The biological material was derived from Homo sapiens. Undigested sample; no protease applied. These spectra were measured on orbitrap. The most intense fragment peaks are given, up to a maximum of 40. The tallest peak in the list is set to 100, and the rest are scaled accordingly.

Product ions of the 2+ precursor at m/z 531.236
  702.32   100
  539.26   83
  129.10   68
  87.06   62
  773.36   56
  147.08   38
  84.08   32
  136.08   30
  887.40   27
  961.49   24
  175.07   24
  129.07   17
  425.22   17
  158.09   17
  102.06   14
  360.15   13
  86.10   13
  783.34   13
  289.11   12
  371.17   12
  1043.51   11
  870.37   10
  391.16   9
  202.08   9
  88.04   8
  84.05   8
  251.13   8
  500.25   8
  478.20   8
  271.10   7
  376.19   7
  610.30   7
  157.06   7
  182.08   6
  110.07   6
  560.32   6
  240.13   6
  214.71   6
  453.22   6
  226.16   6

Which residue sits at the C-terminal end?
Tyrosine, i.e. Y.

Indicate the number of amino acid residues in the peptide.
It has 9 residues.

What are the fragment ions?
* 182.08 = y1 +Y
* 425.22 = y3 +SR
* 539.26 = y4 +N
* 702.32 = y5 +Y
* 773.36 = y6 +A
* 887.40 = y7 +N
* 175.07 = b2 +SS
* 289.11 = b3 +N
* 360.15 = b4 +A
* 870.37 = y7-NH3
* 157.06 = b2-H2O
* 271.10 = b3-H2O
* 147.08 = a2
* 202.08 = internal-SN
* 87.06 = imm N
* 136.08 = imm Y

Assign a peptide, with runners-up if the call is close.
SSNAYNSRY
Probability: 0.99

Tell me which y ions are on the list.
y1, y3, y4, y5, y6 and y7.

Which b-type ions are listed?
b2, b3 and b4.